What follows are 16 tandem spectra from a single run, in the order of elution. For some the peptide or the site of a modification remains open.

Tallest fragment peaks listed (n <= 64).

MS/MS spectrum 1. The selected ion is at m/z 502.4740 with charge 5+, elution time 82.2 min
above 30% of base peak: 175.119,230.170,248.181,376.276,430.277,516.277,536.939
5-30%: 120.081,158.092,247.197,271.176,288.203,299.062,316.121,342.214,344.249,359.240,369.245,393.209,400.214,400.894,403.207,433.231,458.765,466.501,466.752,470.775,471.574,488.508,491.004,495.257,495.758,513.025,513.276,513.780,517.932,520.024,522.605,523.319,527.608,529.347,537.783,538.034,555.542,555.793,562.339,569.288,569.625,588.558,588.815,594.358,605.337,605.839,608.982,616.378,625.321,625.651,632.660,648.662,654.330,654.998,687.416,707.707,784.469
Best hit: [TMT6plex]-RPGAAASGERDDRGPPASVAALR via the M+2 peak
Certainty: very strong
Runners-up: -
Labelled peaks: 158.092 = y1-NH3 | 175.119 = y1 | 230.170 = cleaved tag | 271.176 = y2-NH3 | 288.203 = y2 | 342.214 = y3-NH3 | 359.240 = y3 | 430.277 = y4 | 433.231 = b11+++ | 471.574 = b12+++ | 513.780 = b9++ | 523.319 = b3-NH3 | 529.347 = y5 | 594.358 = b4-NH3 | 605.337 = y12++ | 605.839 = y12++ isotope | 608.982 = y18+++ | 616.378 = y6 | 632.660 = y19+++ | 687.416 = y7 | 784.469 = y8

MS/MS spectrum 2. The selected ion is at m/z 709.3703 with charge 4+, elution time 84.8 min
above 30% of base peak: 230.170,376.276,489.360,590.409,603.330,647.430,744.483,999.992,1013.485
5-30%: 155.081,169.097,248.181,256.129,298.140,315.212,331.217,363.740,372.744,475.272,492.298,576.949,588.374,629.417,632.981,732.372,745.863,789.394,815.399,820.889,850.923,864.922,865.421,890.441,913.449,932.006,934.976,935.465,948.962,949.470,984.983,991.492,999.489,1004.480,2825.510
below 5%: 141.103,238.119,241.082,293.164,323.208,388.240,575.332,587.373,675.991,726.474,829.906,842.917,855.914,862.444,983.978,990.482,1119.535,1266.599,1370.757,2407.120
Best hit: [TMT6plex]-TGSQEGTSM[Oxidation]EGSRPAAPAEPGTLK[TMT6plex] via the M+1 peak
Certainty: moderate
Runners-up: [TMT6plex]-TGSQEGTSMEGSRP[Oxidation]AAPAEPGTLK[TMT6plex] via the M+1 peak (very weak); [TMT6plex]-TGSQEGTSMEGSRPAAP[Oxidation]AEPGTLK[TMT6plex] via the M+1 peak (very weak)
Same sequence; the site is what is uncertain.
Labelled peaks under the best match: 141.103 = internal PA-CO | 155.081 = internal PG | 169.097 = internal PA | 230.170 = cleaved tag | 238.119 = internal PGT-H2O | 256.129 = internal PGT | 298.140 = internal PAE | 315.212 = y4-H2O++ | 331.217 = b1 | 363.740 = y5-H2O++ | 372.744 = y5++ | 376.276 = y1 | 388.240 = b2 | 475.272 = b3 | 489.360 = y2 | 575.332 = a4 | 590.409 = y3 | 603.330 = b4 | 629.417 = y4-H2O | 647.430 = y4 | 726.474 = y5-H2O | 732.372 = b5 | 744.483 = y5 | 789.394 = b6 | 862.444 = a7 | 890.441 = b7

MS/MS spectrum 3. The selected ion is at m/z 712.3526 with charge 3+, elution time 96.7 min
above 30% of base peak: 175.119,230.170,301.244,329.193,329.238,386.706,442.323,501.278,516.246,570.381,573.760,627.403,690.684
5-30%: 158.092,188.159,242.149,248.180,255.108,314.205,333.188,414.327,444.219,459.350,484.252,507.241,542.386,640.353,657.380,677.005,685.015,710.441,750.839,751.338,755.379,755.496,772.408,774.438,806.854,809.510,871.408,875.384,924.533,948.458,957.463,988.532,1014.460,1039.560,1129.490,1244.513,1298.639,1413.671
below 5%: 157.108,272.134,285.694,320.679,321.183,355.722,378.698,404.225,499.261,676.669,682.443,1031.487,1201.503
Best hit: [TMT6plex]-VLQGM[Oxidation]VDDGSDDRPAGTR via the M+1 peak
Certainty: very strong
Runners-up: -
Labelled peaks: 157.108 = y1-H2O | 158.092 = y1-NH3 | 175.119 = y1 | 230.170 = cleaved tag | 242.149 = internal LQ | 272.134 = internal DR | 301.244 = a1 | 320.679 = y6-NH3++ | 321.183 = y6-NH3++ isotope | 329.193 = y6++ | 329.238 = b1 | 333.188 = y3 | 386.706 = y7++ | 404.225 = y4 | 414.327 = a2 | 442.323 = b2 | 444.219 = y8++ | 484.252 = y5-NH3 | 501.278 = y5 | 507.241 = y10-H2O++ | 516.246 = y10++ | 542.386 = a3 | 570.381 = b3 | 573.760 = y11++ | 627.403 = b4 | 640.353 = y6-NH3 | 657.380 = y6 | 690.684 = precursor-CH4SO+++ | 710.441 = b5-CH4SO | 755.379 = y7-NH3 | 772.408 = y7 | 774.438 = b5 | 809.510 = b6-CH4SO | 924.533 = b7-CH4SO | 988.532 = b7 | 1014.460 = y10-NH3 | 1031.487 = y10 | 1039.560 = b8-CH4SO | 1129.490 = y11-NH3 | 1244.513 = y12-NH3 | 1298.639 = b11-CH4SO | 1413.671 = b12-CH4SO

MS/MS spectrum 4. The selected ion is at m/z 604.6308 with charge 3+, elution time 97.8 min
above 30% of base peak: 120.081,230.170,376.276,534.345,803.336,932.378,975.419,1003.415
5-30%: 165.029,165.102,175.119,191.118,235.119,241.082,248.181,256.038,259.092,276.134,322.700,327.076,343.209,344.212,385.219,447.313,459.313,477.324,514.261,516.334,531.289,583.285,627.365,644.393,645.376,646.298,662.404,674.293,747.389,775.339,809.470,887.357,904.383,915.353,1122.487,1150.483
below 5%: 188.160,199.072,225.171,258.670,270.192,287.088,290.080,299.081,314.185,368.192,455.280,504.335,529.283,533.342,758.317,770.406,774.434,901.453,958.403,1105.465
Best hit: RLDEC[Carbamidomethyl]EEAFQGTK[TMT6plex]
Certainty: very strong
Runners-up: -
Labelled peaks: 120.081 = immonium F | 230.170 = cleaved tag | 241.082 = internal EE-H2O | 258.670 = y3-H2O++ | 259.092 = internal EE | 270.192 = b2 | 276.134 = internal FQ | 290.080 = internal EC[Carbamidomethyl] | 322.700 = y4-H2O++ | 368.192 = b3-NH3 | 376.276 = y1 | 385.219 = b3 | 459.313 = y2-H2O | 477.324 = y2 | 514.261 = b4 | 516.334 = y3-H2O | 534.345 = y3 | 644.393 = y4-H2O | 645.376 = y4-NH3 | 646.298 = a5 | 662.404 = y4 | 674.293 = b5 | 775.339 = a6 | 803.336 = b6 | 809.470 = y5 | 904.383 = a7 | 915.353 = b7-NH3 | 932.378 = b7 | 975.419 = a8 | 1003.415 = b8 | 1122.487 = a9 | 1150.483 = b9

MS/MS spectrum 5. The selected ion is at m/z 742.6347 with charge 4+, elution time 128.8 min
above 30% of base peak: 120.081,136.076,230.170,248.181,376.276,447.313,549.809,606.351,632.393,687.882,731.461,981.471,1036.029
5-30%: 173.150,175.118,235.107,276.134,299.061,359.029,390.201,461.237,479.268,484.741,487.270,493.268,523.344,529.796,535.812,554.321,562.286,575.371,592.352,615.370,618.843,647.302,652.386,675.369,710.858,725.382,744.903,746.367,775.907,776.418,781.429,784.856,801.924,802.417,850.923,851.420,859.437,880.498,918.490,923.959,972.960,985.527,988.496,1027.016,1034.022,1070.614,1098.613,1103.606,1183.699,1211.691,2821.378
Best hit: [TMT6plex]-TSRPENAIIYNN[Deamidated]NEDFQVGQAK[TMT6plex]
Certainty: weak
Runners-up: [TMT6plex]-TSRPENAIIYNNN[Deamidated]EDFQVGQAK[TMT6plex] (weak)
Same sequence; the site is what is uncertain.
Labelled peaks under the best match: 120.081 = immonium F | 136.076 = immonium Y | 230.170 = cleaved tag | 276.134 = internal FQ | 376.276 = y1 | 447.313 = y2 | 493.268 = b7++ | 549.809 = b8++ | 575.371 = y3 | 606.351 = b9++ | 615.370 = y4-NH3 | 632.393 = y4 | 687.882 = b10++ | 731.461 = y5 | 744.903 = b11++ | 802.417 = b12++ | 850.923 = b13-NH3++ | 851.420 = b13-NH3++ isotope | 859.437 = b13++ | 923.959 = b14++ | 972.960 = b15-NH3++ | 981.471 = b15++ | 985.527 = b7 | 1070.614 = a8 | 1098.613 = b8 | 1103.606 = y8-H2O | 1183.699 = a9 | 1211.691 = b9

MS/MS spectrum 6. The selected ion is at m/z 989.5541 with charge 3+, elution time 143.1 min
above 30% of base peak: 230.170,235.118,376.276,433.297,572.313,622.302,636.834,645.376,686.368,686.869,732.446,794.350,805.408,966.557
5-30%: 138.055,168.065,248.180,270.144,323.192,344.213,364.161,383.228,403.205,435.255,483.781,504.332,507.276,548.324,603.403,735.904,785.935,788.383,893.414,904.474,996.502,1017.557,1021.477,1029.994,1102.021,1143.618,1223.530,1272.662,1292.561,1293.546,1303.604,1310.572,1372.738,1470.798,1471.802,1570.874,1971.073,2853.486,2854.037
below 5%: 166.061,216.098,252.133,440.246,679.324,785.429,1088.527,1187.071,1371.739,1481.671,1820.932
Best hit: [TMT6plex]-RIEESAIDEVVVTNTIPHEVQK[TMT6plex] via the M+2 peak
Certainty: very strong
Runners-up: -
Labelled peaks: 230.170 = cleaved tag | 364.161 = internal PHE | 376.276 = y1 | 435.255 = y5++ | 483.781 = y6++ | 504.332 = y2 | 572.313 = b8++ | 603.403 = y3 | 636.834 = b9++ | 686.368 = b10++ | 686.869 = b10++ isotope | 732.446 = y4 | 735.904 = b11++ | 785.429 = b12++ | 785.935 = b12++ isotope | 966.557 = y6 | 1143.618 = b8 | 1272.662 = b9 | 1371.739 = b10 | 1372.738 = b10 isotope | 1470.798 = b11 | 1471.802 = b11 isotope

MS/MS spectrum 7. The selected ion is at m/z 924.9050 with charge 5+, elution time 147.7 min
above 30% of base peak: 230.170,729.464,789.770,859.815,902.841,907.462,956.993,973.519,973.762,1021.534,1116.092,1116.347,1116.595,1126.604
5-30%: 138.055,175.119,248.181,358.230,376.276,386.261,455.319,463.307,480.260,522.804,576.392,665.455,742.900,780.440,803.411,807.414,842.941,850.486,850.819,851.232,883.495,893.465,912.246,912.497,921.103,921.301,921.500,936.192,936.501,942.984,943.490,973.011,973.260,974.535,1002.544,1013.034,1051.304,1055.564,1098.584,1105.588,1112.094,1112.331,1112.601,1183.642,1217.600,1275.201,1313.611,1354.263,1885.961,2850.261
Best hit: [TMT6plex]-QASASERLPSVEEAEVPK[TMT6plex]PLPPASK[TMT6plex]DEDEDIQSILR via the M+2 peak
Certainty: strong
Runners-up: -
Labelled peaks: 175.119 = y1 | 230.170 = cleaved tag | 358.230 = b1 | 455.319 = internal PK[TMT6plex] | 480.260 = b7++ | 665.455 = internal PK[TMT6plex]PL | 729.464 = y6 | 742.900 = b12++ | 789.770 = b18+++ | 803.411 = b6 | 807.414 = b13++ | 842.941 = b14++ | 859.815 = b20+++ | 902.841 = y20+++ | 907.462 = b15++ | 921.103 = precursor-NH3^5 | 921.301 = precursor-NH3^5 isotope | 921.500 = precursor-NH3^5 2nd isotope | 956.993 = b16++ | 973.011 = y15++ | 973.519 = y15++ isotope | 1021.534 = y16++ | 1055.564 = b8-NH3 | 1126.604 = y18++ | 1217.600 = y10

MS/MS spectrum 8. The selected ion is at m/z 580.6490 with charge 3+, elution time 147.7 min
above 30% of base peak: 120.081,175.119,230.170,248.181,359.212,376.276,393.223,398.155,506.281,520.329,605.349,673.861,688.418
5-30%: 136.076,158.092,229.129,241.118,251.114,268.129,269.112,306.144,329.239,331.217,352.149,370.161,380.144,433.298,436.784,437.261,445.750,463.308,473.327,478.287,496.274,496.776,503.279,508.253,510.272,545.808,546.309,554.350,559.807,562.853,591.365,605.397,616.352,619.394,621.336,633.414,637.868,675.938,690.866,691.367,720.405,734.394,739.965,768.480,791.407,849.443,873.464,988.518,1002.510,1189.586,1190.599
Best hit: [TMT6plex]-EFVEREVIDFAR via the M+1 peak
Certainty: very strong
Runners-up: -
Labelled peaks: 120.081 = immonium F | 158.092 = y1-NH3 | 175.119 = y1 | 229.129 = y2-NH3 | 230.170 = cleaved tag | 331.217 = a1 | 359.212 = b1 | 393.223 = y3 | 445.750 = b5++ | 478.287 = a2 | 503.279 = y8++ | 506.281 = b2 | 508.253 = y4 | 510.272 = b6++ | 559.807 = b7++ | 605.349 = b3 | 616.352 = b8++ | 621.336 = y5 | 673.861 = b9++ | 690.866 = y11++ | 691.367 = y11++ isotope | 720.405 = y6 | 734.394 = b4 | 849.443 = y7 | 873.464 = b5-NH3 | 988.518 = y8-NH3 | 1002.510 = b6-NH3

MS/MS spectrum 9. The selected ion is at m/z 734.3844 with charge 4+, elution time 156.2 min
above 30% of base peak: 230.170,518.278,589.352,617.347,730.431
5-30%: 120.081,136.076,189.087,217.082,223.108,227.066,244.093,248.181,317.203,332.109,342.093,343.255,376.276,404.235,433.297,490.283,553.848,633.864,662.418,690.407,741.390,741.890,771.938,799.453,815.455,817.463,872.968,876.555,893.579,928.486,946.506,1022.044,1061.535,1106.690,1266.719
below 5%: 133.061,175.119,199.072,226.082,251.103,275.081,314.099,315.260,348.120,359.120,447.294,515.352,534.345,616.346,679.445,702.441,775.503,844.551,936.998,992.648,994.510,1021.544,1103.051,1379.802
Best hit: [TMT6plex]-SSNVLSEDQDSYLC[Carbamidomethyl]NVTLFRK[TMT6plex] via the M+1 peak
Certainty: very strong
Runners-up: -
Labelled peaks: 120.081 = immonium F | 136.076 = immonium Y | 189.087 = internal SE-CO | 199.072 = internal SE-H2O | 217.082 = internal SE | 223.108 = internal SY-CO | 230.170 = cleaved tag | 244.093 = internal DQ | 251.103 = internal SY | 275.081 = internal C[Carbamidomethyl]N | 314.099 = internal SED-H2O | 317.203 = b1 | 332.109 = internal SED | 359.120 = internal DQD | 376.276 = y1 | 404.235 = b2 | 447.294 = y5++ | 490.283 = a3 | 515.352 = y2-NH3 | 518.278 = b3 | 553.848 = y7++ | 589.352 = a4 | 617.347 = b4 | 633.864 = y8++ | 662.418 = y3-NH3 | 679.445 = y3 | 690.407 = y9++ | 702.441 = a5 | 730.431 = b5 | 771.938 = y10++ | 775.503 = y4-NH3 | 799.453 = b6-H2O | 815.455 = y11++ | 817.463 = b6 | 872.968 = y12++ | 876.555 = y5-NH3 | 893.579 = y5 | 936.998 = y13++ | 946.506 = b7 | 992.648 = y6 | 994.510 = y14++ | 1061.535 = b8 | 1106.690 = y7 | 1266.719 = y8 | 1379.802 = y9

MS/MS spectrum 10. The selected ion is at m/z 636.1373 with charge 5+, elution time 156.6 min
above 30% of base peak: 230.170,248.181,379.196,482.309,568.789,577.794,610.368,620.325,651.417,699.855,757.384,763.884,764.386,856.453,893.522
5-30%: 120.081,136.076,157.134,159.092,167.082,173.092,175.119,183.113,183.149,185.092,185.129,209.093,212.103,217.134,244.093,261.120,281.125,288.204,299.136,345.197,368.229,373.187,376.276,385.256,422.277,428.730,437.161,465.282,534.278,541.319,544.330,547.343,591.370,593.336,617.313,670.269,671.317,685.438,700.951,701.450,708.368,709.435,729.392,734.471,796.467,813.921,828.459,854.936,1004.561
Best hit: [TMT6plex]-FGGEHVPNSPFQVTALAGDQPSVQPPLR via the M+2 peak
Certainty: very strong
Runners-up: -
Labelled peaks: 120.081 = immonium F | 157.134 = internal AL-CO | 167.082 = internal SP-H2O | 173.092 = internal TA | 175.119 = y1 | 185.092 = internal SP | 185.129 = internal AL | 212.103 = internal PN | 230.170 = cleaved tag | 244.093 = internal DQ | 281.125 = internal PNS-H2O | 288.204 = y2 | 299.136 = internal PNS | 368.229 = y3-NH3 | 373.187 = internal PFQ | 379.196 = b5++ | 385.256 = y3 | 428.730 = b6++ | 465.282 = y4-NH3 | 482.309 = y4 | 534.278 = b8++ | 568.789 = b9-H2O++ | 577.794 = b9++ | 593.336 = y5-NH3 | 610.368 = y5 | 617.313 = b10-H2O++ | 620.325 = b4 | 671.317 = internal PNSPFQ | 699.855 = b11++ | 709.435 = y6 | 729.392 = a5 | 757.384 = b5 | 763.884 = b12++ | 764.386 = b12++ isotope | 796.467 = y7 | 828.459 = a6 | 854.936 = b14-H2O++ | 856.453 = b6 | 893.522 = y8 | 1004.561 = y9-NH3

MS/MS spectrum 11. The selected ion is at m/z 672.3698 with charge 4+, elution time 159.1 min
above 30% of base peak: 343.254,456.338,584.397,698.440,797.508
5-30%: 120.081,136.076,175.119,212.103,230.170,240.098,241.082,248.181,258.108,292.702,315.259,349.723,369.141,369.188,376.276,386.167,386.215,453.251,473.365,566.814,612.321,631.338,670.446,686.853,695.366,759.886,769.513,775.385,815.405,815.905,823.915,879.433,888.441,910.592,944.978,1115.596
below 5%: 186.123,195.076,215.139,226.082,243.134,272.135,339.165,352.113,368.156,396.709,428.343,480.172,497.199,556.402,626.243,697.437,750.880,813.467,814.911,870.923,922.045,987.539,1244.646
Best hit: [TMT6plex]-LLQNVLEQEQEQVLYSRPNR via the M+1 peak
Certainty: very strong
Runners-up: -
Labelled peaks: 136.076 = immonium Y | 175.119 = y1 | 212.103 = internal PN | 215.139 = internal LE-CO | 230.170 = cleaved tag | 240.098 = internal EQ-H2O | 243.134 = internal LE | 258.108 = internal EQ | 272.135 = y2-NH3 | 315.259 = a1 | 343.254 = b1 | 368.156 = internal QEQ-H2O | 369.188 = y3-NH3 | 386.167 = internal QEQ | 386.215 = y3 | 396.709 = y6++ | 428.343 = a2 | 453.251 = y7++ | 456.338 = b2 | 556.402 = a3 | 566.814 = y9++ | 584.397 = b3 | 612.321 = y5-NH3 | 631.338 = y10++ | 670.446 = a4 | 686.853 = y11-NH3++ | 695.366 = y11++ | 698.440 = b4 | 750.880 = y12-H2O++ | 759.886 = y12++ | 769.513 = a5 | 775.385 = y6-NH3 | 797.508 = b5 | 814.911 = y13-H2O++ | 815.405 = y13-NH3++ | 815.905 = y13-NH3++ isotope | 823.915 = y13++ | 879.433 = y14-H2O++ | 888.441 = y14++ | 910.592 = b6 | 944.978 = y15++ | 987.539 = y8-NH3 | 1115.596 = y9-NH3 | 1244.646 = y10-NH3

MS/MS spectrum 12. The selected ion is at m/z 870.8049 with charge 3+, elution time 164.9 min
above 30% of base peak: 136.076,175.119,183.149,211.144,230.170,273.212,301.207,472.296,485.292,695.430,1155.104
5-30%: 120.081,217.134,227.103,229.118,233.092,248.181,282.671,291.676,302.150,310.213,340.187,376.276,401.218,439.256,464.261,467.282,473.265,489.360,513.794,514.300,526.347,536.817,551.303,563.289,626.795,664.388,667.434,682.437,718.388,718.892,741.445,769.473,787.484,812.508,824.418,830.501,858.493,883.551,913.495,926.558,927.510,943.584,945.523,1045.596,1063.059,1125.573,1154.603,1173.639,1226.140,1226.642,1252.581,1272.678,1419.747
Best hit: [TMT6plex]-APSPLYSVEFSEEPFGVIVRR via the M+2 peak
Certainty: strong
Runners-up: -
Labelled peaks: 120.081 = immonium F | 136.076 = immonium Y | 175.119 = y1 | 183.149 = internal PL-CO | 211.144 = internal PL | 227.103 = internal EP | 229.118 = internal VE | 230.170 = cleaved tag | 273.212 = a1 | 301.207 = b1 | 302.150 = internal PFG | 401.218 = internal PFGV | 467.282 = b3-H2O | 472.296 = y8++ | 485.292 = b3 | 514.300 = internal PFGVI | 526.347 = y4-NH3 | 536.817 = y9++ | 667.434 = a5 | 682.437 = y6-NH3 | 695.430 = b5 | 718.388 = y12++ | 718.892 = y12++ isotope | 830.501 = a6 | 858.493 = b6 | 926.558 = y8-NH3 | 927.510 = b7-H2O | 943.584 = y8 | 945.523 = b7 | 1154.603 = y20++ | 1155.104 = y20++ isotope | 1173.639 = b9

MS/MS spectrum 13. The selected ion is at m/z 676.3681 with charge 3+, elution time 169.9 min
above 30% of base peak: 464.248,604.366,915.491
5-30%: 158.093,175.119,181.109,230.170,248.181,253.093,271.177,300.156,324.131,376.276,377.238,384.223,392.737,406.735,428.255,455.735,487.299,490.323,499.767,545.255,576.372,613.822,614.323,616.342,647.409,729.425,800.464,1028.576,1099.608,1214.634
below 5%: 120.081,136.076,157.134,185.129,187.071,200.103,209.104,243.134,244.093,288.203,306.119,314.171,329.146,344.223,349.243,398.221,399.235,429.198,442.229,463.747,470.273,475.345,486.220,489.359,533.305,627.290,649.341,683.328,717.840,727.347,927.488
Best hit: [TMT6plex]-FLNAHDAIDALEAQLR via the M+1 peak
Certainty: very strong
Runners-up: -
Labelled peaks: 120.081 = immonium F | 157.134 = internal AI-CO | 158.093 = y1-NH3 | 175.119 = y1 | 181.109 = internal AH-CO | 185.129 = internal AI | 187.071 = internal DA | 200.103 = internal AQ | 209.104 = internal AH | 230.170 = cleaved tag | 243.134 = internal LE | 253.093 = internal HD | 271.177 = y2-NH3 | 288.203 = y2 | 300.156 = internal DAI | 314.171 = internal ALE | 324.131 = internal AHD | 329.146 = internal EAQ | 349.243 = a1 | 377.238 = b1 | 398.221 = b5-NH3++ | 399.235 = y3-NH3 | 406.735 = b5++ | 429.198 = internal DALE | 442.229 = internal LEAQ | 455.735 = b6-NH3++ | 464.248 = b6++ | 470.273 = y4-NH3 | 487.299 = y4 | 490.323 = b2 | 499.767 = b7++ | 576.372 = a3 | 604.366 = b3 | 613.822 = b9++ | 614.323 = b9++ isotope | 616.342 = y5 | 649.341 = b10++ | 729.425 = y6 | 800.464 = y7 | 915.491 = y8 | 927.488 = b6 | 1028.576 = y9 | 1099.608 = y10 | 1214.634 = y11

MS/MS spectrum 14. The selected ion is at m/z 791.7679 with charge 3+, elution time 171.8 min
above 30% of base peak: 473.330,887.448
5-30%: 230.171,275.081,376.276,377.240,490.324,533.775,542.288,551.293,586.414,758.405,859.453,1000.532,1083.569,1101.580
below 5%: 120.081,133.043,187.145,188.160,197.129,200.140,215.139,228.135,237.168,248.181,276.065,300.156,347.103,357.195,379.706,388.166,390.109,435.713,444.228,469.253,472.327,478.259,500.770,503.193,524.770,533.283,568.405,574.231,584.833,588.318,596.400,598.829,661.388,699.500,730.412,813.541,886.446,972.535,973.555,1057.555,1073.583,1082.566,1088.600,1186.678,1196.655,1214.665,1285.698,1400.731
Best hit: [TMT6plex]-FLD[Dehydrated]GNELTLADC[Carbamidomethyl]NLLPK[TMT6plex]
Certainty: strong
Runners-up: -
Labelled peaks: 120.081 = immonium F | 133.043 = immonium C(cam) | 187.145 = internal LT-CO | 197.129 = internal LT-H2O | 200.140 = internal NL-CO | 215.139 = internal LT | 228.135 = internal NL | 230.171 = cleaved tag | 237.168 = y2++ | 275.081 = internal C[Carbamidomethyl]N | 276.065 = internal DC[Carbamidomethyl] | 300.156 = internal LAD | 347.103 = internal ADC[Carbamidomethyl] | 376.276 = y1 | 377.240 = b1 | 388.166 = internal C[Carbamidomethyl]NL | 390.109 = internal DC[Carbamidomethyl]N | 473.330 = y2 | 490.324 = b2 | 503.193 = internal DC[Carbamidomethyl]NL | 568.405 = y3-H2O | 586.414 = y3 | 699.500 = y4 | 730.412 = a5 | 758.405 = b5 | 813.541 = y5 | 859.453 = a6 | 887.448 = b6 | 972.535 = a7 | 1000.532 = b7 | 1073.583 = a8 | 1083.569 = b8-H2O | 1088.600 = y7 | 1101.580 = b8 | 1196.655 = b9-H2O | 1214.665 = b9 | 1285.698 = b10 | 1400.731 = b11

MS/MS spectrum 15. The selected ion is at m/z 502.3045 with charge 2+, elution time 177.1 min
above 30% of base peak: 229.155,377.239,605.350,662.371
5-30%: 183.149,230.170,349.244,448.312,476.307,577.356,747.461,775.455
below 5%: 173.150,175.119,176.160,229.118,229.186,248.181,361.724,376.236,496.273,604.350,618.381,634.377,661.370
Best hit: [TMT6plex]-FVEGLPI
Certainty: strong
Runners-up: -
Labelled peaks: 229.118 = internal VE | 229.155 = y2 | 230.170 = cleaved tag | 349.244 = a1 | 377.239 = b1 | 448.312 = a2 | 476.307 = b2 | 577.356 = a3 | 605.350 = b3 | 634.377 = a4 | 662.371 = b4 | 747.461 = a5 | 775.455 = b5

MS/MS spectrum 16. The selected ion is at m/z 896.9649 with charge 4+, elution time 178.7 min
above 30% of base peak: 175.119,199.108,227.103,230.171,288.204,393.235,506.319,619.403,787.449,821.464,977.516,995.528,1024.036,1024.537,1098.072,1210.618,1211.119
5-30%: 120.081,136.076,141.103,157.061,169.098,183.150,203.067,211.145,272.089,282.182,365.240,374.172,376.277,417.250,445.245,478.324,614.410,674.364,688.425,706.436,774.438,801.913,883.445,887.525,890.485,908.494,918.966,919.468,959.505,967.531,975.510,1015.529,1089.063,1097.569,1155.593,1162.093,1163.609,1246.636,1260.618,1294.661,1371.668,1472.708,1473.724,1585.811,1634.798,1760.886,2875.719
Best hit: [TMT6plex]-YILSDSSPAPEFPLAYLTSENRDIWAELR via the M+2 peak
Certainty: very strong
Runners-up: -
Labelled peaks: 120.081 = immonium F | 136.076 = immonium Y | 141.103 = internal PA-CO | 169.098 = internal PA | 175.119 = y1 | 183.150 = internal PL-CO | 199.108 = internal PE-CO | 203.067 = internal SD | 211.145 = internal PL | 227.103 = internal PE | 230.171 = cleaved tag | 282.182 = internal PLA | 288.204 = y2 | 365.240 = a1 | 374.172 = internal PEF | 393.235 = b1 | 417.250 = y3 | 445.245 = internal PLAY | 478.324 = a2 | 506.319 = b2 | 619.403 = b3 | 674.364 = y5 | 688.425 = b4-H2O | 706.436 = b4 | 787.449 = y6 | 801.913 = y13++ | 821.464 = b5 | 883.445 = y14++ | 890.485 = b6-H2O | 908.494 = b6 | 918.966 = y15++ | 919.468 = y15++ isotope | 967.531 = a7 | 975.510 = y16++ | 977.516 = b7-H2O | 995.528 = b7 | 1015.529 = y17-NH3++ | 1024.036 = y17++ | 1024.537 = y17++ isotope | 1089.063 = y18-NH3++ | 1097.569 = y18++ | 1098.072 = y18++ isotope | 1155.593 = y9-NH3 | 1162.093 = y19++ | 1163.609 = b9 | 1210.618 = y20++ | 1211.119 = y20++ isotope | 1294.661 = y22++ | 1371.668 = y11-NH3 | 1472.708 = y12-NH3 | 1473.724 = y26-H2O++ | 1585.811 = y13-NH3

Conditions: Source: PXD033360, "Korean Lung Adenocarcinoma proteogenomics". The sample is from Homo sapiens. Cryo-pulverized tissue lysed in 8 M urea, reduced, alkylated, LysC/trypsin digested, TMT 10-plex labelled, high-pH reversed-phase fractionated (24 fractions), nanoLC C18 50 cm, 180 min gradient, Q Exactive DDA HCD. Recorded for this sample: material: lung tissue; clinical group: never-smoker lung adenocarcinoma without EGFR or ALK alteration; extract: tryptic peptides, high-pH reversed-phase fraction, global proteome; fraction: 2. Enzyme used for proteolysis: trypsin. Instrument used: Q Exactive. Fragmentation used: HCD.